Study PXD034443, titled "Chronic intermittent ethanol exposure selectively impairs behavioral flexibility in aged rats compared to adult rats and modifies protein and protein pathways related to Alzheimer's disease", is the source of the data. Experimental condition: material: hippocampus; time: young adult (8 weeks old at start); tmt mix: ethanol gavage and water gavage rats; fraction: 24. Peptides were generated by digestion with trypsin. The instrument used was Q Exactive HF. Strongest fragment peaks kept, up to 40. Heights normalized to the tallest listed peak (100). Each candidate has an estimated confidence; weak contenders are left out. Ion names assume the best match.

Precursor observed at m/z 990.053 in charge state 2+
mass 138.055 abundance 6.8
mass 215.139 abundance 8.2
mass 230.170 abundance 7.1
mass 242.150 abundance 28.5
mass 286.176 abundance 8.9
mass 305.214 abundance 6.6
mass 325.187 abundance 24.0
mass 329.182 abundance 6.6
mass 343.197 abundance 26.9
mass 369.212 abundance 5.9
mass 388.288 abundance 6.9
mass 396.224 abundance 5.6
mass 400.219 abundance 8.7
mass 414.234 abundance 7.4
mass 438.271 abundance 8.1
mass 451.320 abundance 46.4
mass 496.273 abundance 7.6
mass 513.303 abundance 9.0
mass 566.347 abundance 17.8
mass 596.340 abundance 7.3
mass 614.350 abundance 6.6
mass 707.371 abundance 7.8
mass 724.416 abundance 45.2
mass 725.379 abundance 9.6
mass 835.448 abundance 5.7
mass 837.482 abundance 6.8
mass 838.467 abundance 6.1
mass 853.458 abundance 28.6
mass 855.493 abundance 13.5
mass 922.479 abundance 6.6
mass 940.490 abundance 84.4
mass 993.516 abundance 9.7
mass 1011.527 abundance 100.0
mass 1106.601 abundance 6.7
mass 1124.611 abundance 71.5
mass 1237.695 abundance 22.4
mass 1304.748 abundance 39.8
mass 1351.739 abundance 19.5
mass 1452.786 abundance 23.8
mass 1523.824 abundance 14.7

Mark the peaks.
y1 (451.320) | y2 (566.347) | y4 (724.416) | y5 (853.458) | y6 (940.490) | y7 (1011.527) | y8 (1124.611) | y9 (1237.695) | y10 (1351.739) | y11 (1452.786) | y12 (1523.824) | b2 (242.150) | b3 (343.197) | b8 (855.493) | y5-H2O (835.448) | y6-H2O (922.479) | y7-H2O (993.516) | y8-H2O (1106.601) | b3-H2O (325.187) | b4-H2O (438.271) | b7-NH3 (725.379) | b8-H2O (837.482) | b8-NH3 (838.467) | int(TL) (215.139) | int(TLA) (286.176) | int(TNL) (329.182) | int(LATN) (400.219) | int(QTLA) (414.234) | whole tag (305.214)

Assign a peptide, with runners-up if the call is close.
1. LQTLATNLLASEASDK(+304.21), 0.99

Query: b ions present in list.
b2, b3 and b8.

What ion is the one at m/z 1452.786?
m/z 1452.786 is due to y11, that is, the last 11 residues (TNLLASEASDK), charge 1+.